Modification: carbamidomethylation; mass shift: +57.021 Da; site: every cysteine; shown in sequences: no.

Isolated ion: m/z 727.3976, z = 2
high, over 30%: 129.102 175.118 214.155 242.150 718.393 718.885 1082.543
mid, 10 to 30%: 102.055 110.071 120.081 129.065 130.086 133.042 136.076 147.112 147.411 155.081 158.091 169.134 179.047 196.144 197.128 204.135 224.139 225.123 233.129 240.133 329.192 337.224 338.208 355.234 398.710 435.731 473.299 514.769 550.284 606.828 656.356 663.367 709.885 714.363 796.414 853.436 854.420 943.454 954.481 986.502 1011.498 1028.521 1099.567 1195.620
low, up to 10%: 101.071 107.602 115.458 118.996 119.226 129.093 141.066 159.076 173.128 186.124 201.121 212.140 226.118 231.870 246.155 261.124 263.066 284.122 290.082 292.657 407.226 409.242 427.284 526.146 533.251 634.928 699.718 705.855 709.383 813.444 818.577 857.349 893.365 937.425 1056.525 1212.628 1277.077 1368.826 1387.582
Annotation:
175.118 y_1 +R
246.155 y_2 +A
473.299 y_4 +AR
813.444 y_8
407.226 y_8++
435.731 y_9++ +G
1028.521 y_11 +GT
514.769 y_11++
1099.567 y_12 +A
550.284 y_12++
1212.628 y_13 +L
606.828 y_13++
663.367 y_14++ +L
242.150 b_2 +QL
355.234 b_3 +L
158.091 y_1-NH3
796.414 y_8-NH3
398.710 y_8-NH3++
853.436 y_9-NH3
954.481 y_10-NH3
1011.498 y_11-NH3
1082.543 y_12-NH3
1195.620 y_13-NH3
224.139 b_2-H2O
225.123 b_2-NH3
337.224 b_3-H2O
338.208 b_3-NH3
409.242 b_4-NH3
101.071 a_1
214.155 a_2
718.393 prec-H2O++
718.885 prec-NH3++
129.065 int(AG)
141.066 int(GT-H2O)
155.081 int(GP)
159.076 int(GT)
102.055 imm. E
Plausible peptides:
1. QLLAGTGPGGEARAR (99%)
Chemical formula: C60H104N22O20
Calculated mass: 1452.7797 Da
Precursor mass error: +0.6 ppm
Explained intensity: 54%
Observed mass: 1452.781 Da

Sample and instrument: Experimental condition: run type: standard. Fragmentation technique: HCD. Source: synthetic peptides.